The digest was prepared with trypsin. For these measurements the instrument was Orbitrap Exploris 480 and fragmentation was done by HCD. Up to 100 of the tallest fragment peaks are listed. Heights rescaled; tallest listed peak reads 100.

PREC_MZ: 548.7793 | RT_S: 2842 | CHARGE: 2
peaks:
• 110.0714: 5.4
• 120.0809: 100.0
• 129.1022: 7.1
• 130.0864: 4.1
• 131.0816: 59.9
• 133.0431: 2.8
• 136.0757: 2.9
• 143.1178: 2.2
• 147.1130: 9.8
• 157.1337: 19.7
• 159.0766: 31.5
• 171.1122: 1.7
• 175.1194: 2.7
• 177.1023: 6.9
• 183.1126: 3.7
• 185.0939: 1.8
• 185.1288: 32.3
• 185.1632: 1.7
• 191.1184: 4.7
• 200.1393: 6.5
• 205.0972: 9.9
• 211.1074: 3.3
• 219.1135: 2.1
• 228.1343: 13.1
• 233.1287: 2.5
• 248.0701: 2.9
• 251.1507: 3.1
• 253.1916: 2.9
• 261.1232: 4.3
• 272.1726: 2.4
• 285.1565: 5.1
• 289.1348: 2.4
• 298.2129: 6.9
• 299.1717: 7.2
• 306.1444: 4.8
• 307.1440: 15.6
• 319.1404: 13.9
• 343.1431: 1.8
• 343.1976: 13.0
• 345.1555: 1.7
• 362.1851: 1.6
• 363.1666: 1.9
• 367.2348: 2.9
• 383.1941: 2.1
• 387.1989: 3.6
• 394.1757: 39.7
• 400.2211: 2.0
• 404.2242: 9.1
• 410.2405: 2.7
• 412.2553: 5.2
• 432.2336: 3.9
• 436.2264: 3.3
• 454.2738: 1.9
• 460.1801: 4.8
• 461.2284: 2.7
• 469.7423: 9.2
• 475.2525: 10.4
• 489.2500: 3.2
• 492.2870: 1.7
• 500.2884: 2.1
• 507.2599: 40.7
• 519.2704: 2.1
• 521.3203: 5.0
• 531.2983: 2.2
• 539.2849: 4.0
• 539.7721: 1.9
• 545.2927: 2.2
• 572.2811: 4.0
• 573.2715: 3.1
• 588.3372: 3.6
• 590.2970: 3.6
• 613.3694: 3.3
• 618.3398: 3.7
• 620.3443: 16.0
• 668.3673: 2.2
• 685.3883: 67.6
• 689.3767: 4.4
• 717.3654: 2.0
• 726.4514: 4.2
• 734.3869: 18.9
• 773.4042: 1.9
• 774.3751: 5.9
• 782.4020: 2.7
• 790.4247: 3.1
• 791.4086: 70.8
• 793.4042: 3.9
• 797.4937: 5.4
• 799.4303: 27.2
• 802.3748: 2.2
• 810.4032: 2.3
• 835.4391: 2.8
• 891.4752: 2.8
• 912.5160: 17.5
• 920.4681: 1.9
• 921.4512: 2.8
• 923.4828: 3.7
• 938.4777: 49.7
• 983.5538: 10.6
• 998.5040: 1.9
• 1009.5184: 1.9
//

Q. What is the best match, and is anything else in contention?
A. SAVGKM(+15.99)LSC(+57.02)K [confident, 99%]

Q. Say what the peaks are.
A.
  129.1022 y1-H2O
  130.0864 y1-NH3
  131.0816 a2
  133.0431 immonium C(cam)
  147.1130 y1
  159.0766 b2
  228.1343 AVG internal
  289.1348 y2-H2O
  307.1440 y2
  319.1404 y5-NH3^2+
  387.1989 b8-NH3^2+
  394.1757 y3
  461.2284 y8-NH3^2+
  469.7423 y8^2+
  489.2500 y4-H2O
  507.2599 y4
  539.7721 p-H2O^2+
  572.2811 b6-H2O
  573.2715 b6-NH3
  590.2970 b6
  920.4681 y8-H2O
  921.4512 y8-NH3
  938.4777 y8
  1009.5184 y9
Probable second peptide in the scan: LALNPLAQEK (2+, m/z 548.82): b2 185.1288, b3 298.2129, b4 412.2553, y4 475.2525, y5 588.3372, y6 685.3883, y7 799.4303, y8 912.5160, y9 983.5538